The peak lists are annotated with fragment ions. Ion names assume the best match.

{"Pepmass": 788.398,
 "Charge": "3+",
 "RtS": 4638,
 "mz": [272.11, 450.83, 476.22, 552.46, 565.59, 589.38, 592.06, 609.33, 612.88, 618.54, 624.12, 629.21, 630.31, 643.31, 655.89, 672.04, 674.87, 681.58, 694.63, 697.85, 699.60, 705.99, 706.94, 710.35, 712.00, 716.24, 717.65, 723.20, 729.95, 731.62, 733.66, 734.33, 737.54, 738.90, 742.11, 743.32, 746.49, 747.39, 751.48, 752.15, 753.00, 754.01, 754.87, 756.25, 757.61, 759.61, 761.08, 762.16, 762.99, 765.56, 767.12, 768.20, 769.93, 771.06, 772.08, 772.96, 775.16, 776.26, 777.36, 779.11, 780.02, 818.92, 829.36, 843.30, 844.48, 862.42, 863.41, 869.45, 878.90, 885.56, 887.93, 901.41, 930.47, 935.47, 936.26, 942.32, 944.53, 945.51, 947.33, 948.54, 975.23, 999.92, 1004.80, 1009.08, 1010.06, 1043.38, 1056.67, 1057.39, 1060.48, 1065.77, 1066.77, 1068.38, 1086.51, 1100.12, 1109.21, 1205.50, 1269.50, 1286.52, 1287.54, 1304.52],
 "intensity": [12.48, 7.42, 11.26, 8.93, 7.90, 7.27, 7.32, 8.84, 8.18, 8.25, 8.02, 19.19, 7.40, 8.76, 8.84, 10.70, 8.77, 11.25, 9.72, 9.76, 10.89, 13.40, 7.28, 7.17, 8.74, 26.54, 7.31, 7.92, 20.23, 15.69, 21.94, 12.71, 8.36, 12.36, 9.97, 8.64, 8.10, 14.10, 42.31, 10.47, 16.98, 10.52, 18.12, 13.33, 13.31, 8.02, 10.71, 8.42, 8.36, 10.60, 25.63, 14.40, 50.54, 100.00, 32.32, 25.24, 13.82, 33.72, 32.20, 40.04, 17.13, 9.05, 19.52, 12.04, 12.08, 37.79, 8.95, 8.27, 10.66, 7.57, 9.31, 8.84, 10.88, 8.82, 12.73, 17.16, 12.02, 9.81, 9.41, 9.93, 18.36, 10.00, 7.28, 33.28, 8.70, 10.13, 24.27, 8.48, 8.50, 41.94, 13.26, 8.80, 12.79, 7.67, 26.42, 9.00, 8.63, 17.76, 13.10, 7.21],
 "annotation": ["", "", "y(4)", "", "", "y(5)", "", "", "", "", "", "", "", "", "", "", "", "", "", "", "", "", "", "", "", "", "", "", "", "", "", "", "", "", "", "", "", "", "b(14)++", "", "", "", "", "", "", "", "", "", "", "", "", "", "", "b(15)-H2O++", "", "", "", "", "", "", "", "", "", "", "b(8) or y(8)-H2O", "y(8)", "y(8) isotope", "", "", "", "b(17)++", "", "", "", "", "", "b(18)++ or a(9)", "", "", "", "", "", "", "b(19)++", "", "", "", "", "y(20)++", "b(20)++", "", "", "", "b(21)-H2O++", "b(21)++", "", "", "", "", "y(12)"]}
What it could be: {"DKELADATQSLSELGSELEISK": "99%"}
Mods: none | Bond coverage: 8 of 21 | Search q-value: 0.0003 | Order not fixed by the main ion series: D1-K2, E3-S10, L11-L14, G15-E17

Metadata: The proteins had been digested by trypsin. Acquired with CID fragmentation. Fragment m/z values are accurate only to about 0.5.